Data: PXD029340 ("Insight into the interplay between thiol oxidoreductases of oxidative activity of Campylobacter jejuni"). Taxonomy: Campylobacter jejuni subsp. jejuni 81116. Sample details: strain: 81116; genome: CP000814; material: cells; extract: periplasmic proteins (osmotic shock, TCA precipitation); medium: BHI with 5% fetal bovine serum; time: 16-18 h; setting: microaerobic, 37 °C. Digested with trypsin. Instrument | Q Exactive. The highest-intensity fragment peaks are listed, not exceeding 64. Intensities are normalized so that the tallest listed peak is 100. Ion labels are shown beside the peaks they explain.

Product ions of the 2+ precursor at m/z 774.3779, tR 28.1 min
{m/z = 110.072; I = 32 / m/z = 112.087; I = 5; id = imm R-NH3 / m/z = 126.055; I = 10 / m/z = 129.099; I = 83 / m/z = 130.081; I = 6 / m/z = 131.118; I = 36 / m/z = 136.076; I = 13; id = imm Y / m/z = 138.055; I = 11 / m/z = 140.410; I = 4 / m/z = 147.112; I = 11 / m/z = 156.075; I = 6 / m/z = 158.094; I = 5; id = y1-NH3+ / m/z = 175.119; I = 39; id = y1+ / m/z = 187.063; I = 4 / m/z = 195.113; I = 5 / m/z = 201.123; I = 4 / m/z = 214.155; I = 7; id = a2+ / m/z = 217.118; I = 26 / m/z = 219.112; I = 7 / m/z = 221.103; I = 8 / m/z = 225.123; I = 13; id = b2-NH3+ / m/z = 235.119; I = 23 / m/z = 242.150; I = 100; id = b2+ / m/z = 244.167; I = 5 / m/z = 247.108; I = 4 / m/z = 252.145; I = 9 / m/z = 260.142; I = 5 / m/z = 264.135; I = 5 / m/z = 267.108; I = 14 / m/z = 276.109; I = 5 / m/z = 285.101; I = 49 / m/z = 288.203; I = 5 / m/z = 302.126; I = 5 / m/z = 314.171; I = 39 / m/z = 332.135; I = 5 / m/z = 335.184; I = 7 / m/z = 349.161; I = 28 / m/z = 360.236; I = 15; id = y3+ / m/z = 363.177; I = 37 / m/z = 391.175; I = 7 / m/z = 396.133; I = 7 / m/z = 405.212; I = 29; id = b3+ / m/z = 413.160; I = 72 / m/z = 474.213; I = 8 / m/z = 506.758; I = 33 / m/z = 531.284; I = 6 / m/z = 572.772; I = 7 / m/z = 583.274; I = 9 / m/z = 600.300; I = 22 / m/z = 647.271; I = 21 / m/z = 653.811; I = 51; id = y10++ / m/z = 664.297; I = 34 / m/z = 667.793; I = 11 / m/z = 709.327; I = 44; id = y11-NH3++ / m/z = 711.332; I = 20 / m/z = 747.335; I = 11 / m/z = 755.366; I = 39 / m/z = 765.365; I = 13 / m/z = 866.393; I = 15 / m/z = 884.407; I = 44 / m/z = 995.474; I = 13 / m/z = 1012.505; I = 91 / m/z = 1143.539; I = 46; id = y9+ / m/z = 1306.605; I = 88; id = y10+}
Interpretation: LQYM(+15.99)KEYSEGKR (90%)
Monoisotopic mass: 1546.7450 Da
Share of listed intensity explained: 32%
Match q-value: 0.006
Residues the ladder does not order: L1-Q2, M4-E9, G10-K11